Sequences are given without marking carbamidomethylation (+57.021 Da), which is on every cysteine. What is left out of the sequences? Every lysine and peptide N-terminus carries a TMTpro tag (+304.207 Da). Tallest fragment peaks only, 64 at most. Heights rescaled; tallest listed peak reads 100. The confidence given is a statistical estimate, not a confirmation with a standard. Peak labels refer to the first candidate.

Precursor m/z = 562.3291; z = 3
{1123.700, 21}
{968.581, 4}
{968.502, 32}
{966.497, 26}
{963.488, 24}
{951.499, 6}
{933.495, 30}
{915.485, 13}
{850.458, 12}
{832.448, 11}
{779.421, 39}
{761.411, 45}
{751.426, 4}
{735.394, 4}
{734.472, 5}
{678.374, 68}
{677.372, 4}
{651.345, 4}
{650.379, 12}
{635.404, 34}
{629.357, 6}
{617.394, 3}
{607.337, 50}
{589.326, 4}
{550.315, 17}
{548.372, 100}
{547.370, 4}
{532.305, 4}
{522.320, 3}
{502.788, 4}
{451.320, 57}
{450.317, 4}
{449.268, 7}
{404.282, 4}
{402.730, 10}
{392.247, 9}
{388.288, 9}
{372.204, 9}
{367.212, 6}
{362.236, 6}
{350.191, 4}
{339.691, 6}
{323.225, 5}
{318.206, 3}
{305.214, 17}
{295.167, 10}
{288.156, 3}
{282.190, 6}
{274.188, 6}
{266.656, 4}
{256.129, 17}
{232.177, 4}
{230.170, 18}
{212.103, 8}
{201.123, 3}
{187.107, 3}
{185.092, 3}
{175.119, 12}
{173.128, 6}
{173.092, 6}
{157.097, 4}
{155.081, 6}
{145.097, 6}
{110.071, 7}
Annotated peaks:
451.320 y1 +K
548.372 y2 +P
635.404 y3 +S
318.206 y3(2+)
734.472 y4 +V
392.247 b1 +S
449.268 b2 +G
550.315 b3 +T
607.337 b4 +G
678.374 b5 +A
779.421 b6 +T
850.458 b7 +A
951.499 b8 +T
617.394 y3-H2O
532.305 b3-H2O
589.326 b4-H2O
761.411 b6-H2O
832.448 b7-H2O
933.495 b8-H2O
522.320 a3
650.379 a5
751.426 a6
145.097 int(AT-CO)
155.081 int(AT-H2O)
157.097 int(SP-CO)
173.092 int(AT)
173.128 int(TV-CO)
185.092 int(SP)
187.107 int(VS)
201.123 int(TV)
288.156 int(TVS)
305.214 tag ion
Suggested sequence: SGTGATATVSPK
Reliability: secure
Mods: only the fixed ones | Formula: C60[13C]14H127N15[15N]4O24 | Calculated mass: 1683.9652 Da | Error: +0.1 ppm | Intensity explained: 66% | Backbone bonds with an ion: 11 of 11 | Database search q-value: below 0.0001 | Protein: Actin-histidine N-methyltransferase (Setd3, Q91WC0) | Position in protein: 12-23 | Precursor neutral mass: 1683.965 Da

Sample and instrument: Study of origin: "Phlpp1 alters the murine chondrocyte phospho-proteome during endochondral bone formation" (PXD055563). The sample under study is from Mus musculus. The sample: material: chondrocytes; extract: total protein (unenriched); fraction: 06. Proteins were digested with trypsin. The experiment used Orbitrap Fusion Lumos as its mass spectrometer.